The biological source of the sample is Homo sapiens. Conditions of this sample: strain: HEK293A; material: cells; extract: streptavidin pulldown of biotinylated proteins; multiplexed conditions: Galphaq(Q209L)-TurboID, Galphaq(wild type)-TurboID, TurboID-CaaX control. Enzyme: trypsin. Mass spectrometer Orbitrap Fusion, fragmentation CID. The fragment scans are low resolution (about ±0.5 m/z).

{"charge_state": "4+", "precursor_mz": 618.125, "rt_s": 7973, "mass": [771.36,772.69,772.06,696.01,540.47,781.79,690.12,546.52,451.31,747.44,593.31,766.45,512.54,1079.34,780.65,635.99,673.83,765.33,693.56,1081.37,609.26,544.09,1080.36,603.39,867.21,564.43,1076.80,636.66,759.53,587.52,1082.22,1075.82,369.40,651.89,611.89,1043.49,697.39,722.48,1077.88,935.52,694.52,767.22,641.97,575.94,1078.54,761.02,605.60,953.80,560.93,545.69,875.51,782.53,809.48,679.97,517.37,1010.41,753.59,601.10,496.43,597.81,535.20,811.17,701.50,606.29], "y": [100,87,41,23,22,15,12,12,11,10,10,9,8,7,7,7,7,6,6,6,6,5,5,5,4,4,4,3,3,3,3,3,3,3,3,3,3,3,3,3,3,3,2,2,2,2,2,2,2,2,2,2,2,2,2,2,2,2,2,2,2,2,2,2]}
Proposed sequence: [TMTpro]-K[TMTpro]LNDALDRLEELK[TMTpro]
Probability correct: 99%
Explained intensity: 21%
Backbone bonds with an ion: 7 of 12
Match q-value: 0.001
From protein: Microtubule-actin cross-linking factor 1, isoforms 6/7 (MACF1, O94854)
Organism: Homo sapiens
Residues whose order the peaks leave open: L2-D4, A5-D7, L9-E10
Peaks accounted for: 451.31: y_1, 540.47: b_4++, 546.52: y_6++, 564.43: y_2, 593.31: b_10+++, 690.12: b_7++, 693.56: y_3, 694.52: y_3 iso1, 696.01: y_9++, 867.21: y_12++, 935.52: y_5